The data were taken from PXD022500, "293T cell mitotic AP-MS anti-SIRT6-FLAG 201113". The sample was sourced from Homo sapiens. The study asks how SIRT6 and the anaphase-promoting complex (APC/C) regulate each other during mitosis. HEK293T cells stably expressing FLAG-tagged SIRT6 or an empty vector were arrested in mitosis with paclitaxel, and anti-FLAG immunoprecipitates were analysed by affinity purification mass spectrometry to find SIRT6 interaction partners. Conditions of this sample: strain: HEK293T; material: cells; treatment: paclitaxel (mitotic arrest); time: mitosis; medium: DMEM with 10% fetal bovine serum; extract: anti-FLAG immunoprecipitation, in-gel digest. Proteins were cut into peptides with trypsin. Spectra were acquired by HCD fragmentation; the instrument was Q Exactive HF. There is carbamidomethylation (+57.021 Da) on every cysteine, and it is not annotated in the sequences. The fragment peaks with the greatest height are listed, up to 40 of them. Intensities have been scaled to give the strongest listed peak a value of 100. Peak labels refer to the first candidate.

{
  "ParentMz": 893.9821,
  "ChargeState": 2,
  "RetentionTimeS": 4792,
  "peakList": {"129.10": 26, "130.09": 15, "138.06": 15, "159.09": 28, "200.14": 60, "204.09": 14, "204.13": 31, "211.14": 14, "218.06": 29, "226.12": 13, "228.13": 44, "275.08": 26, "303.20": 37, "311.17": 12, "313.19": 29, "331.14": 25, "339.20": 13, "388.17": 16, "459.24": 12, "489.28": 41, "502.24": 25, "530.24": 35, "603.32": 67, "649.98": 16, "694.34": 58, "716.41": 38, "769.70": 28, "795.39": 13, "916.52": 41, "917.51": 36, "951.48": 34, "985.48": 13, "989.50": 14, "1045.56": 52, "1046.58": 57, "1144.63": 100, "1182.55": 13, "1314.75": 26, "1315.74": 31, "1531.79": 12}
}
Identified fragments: -
Candidate: unidentified
Neutral mass: 1785.950 Da